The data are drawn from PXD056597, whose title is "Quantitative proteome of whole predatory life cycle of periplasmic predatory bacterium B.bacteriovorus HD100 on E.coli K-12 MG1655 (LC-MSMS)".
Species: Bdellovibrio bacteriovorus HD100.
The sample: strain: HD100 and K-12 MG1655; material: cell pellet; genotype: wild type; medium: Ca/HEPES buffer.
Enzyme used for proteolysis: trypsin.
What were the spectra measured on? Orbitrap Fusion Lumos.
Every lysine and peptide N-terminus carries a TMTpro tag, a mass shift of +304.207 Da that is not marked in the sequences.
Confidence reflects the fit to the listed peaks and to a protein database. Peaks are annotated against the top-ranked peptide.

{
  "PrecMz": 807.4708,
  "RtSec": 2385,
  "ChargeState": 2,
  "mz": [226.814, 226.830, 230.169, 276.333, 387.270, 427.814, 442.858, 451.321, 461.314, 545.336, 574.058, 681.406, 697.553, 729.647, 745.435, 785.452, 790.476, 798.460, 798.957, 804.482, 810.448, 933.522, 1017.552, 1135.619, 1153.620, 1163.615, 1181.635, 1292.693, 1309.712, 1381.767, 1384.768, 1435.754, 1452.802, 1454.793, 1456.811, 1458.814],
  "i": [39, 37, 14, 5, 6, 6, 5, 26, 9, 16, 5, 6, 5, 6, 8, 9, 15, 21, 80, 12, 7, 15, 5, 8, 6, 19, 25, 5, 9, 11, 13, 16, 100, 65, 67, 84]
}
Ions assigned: 798.96 is parent-NH3++, 451.32 is y1, 798.46 is parent-H2O++, 1163.62 is b7, 933.52 is b5, 804.48 is b4, 461.31 is b1, 1135.62 is y7-H2O, 810.45 is y4, 1153.62 is y7, 681.41 is y3, 1017.55 is b6-NH3
First choice: RLTEETEK
Certainty: very likely
PTMs: only the fixed ones; Precursor error: -0.7 ppm; Intensity explained: 27%; Residues whose order the peaks leave open: L2-E4, T6-E7